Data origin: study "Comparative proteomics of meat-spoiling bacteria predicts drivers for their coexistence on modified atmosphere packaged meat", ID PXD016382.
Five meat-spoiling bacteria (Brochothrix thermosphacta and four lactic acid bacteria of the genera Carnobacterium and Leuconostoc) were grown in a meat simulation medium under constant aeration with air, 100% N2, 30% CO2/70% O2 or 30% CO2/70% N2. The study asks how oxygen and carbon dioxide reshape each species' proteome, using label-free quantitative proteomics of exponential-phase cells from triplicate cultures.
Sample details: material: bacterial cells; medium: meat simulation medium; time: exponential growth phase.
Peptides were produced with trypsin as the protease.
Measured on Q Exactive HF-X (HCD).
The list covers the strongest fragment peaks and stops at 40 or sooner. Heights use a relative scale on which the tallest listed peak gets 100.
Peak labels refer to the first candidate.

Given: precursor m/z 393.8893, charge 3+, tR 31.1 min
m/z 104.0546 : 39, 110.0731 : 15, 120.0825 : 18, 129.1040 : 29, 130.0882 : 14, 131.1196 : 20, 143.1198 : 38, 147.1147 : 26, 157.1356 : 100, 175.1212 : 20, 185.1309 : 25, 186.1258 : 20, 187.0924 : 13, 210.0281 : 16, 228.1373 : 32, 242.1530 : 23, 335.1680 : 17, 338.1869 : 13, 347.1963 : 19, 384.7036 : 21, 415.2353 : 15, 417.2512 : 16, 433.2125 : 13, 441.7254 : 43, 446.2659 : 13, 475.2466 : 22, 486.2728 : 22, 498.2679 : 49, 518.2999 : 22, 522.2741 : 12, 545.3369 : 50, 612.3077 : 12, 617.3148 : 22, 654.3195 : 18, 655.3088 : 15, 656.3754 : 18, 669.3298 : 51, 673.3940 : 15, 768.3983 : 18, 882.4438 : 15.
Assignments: 110.0731 -> immonium H, 157.1356 -> a2+, 175.1212 -> y1+, 185.1309 -> b2+, 228.1373 -> int(IN), 335.1680 -> y5++, 338.1869 -> y2+, 384.7036 -> y6++, 433.2125 -> y7-NH3++, 441.7254 -> y7++, 475.2466 -> y3+, 498.2679 -> y8++, 612.3077 -> y4+, 669.3298 -> y5+, 768.3983 -> y6+, 882.4438 -> y7+
Top hit: ALINVGHHYR (0.99)
Formula: C53H82N18O13; Monoisotopic mass: 1178.6309 Da; Matched intensity: 48%; Bond coverage: 8 of 9; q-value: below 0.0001